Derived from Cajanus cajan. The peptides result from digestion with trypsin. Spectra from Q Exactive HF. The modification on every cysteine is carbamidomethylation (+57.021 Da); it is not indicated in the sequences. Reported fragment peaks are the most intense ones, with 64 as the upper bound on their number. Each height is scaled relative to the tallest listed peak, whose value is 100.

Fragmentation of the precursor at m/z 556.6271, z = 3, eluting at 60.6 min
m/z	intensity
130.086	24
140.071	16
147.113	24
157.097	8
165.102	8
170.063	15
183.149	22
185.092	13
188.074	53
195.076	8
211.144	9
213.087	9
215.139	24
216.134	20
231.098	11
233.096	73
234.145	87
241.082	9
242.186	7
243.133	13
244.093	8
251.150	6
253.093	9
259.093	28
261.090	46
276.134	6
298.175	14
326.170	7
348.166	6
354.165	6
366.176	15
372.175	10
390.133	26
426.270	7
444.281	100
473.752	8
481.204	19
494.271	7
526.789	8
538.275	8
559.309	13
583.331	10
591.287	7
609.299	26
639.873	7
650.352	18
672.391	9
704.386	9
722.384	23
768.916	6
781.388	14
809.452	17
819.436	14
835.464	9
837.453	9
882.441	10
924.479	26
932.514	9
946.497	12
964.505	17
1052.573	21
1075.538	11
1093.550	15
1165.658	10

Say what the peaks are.
y1 +K: 147.113
y2 +S: 234.145
y4 +PI: 444.281
y5 +D: 559.309
y6 +L: 672.391
y7 +H: 809.452
y8 +D: 924.479
y9 +K: 1052.573
y9 2+: 526.789
y10 +I: 1165.658
y10 2+: 583.331
y11 2+ +I: 639.873
y13 2+ +EE: 768.916
b2 +ME: 261.090
b3 +E: 390.133
y1-NH3: 130.086
y2-H2O: 216.134
y4-H2O: 426.270
a2: 233.096
int PI-CO: 183.149
int DP-CO: 185.092
int PI: 211.144
int DP: 213.087
int EI-CO: 215.139
int EE-CO: 231.098
int EE-H2O: 241.082
int IK: 242.186
int EI: 243.133
int HL: 251.150
int DH: 253.093
int EE: 259.093
int PIS: 298.175
int LDP: 326.170
int EEI-H2O: 354.165
int DHL: 366.176
int EEI: 372.175
int DHLD: 481.204
int IKDH: 494.271

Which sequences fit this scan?
MEEIIKDHLDPISK [very high, 99%]

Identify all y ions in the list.
y1, y2, y4, y5, y6, y7, y8, y9, y10, y11 and y13.

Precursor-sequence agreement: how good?
-0.3 ppm, based on a calculated m/z of 556.6273.

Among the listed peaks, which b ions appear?
b2 and b3.

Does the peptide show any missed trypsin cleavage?
Yes, 1; the enzyme did not cut after K6.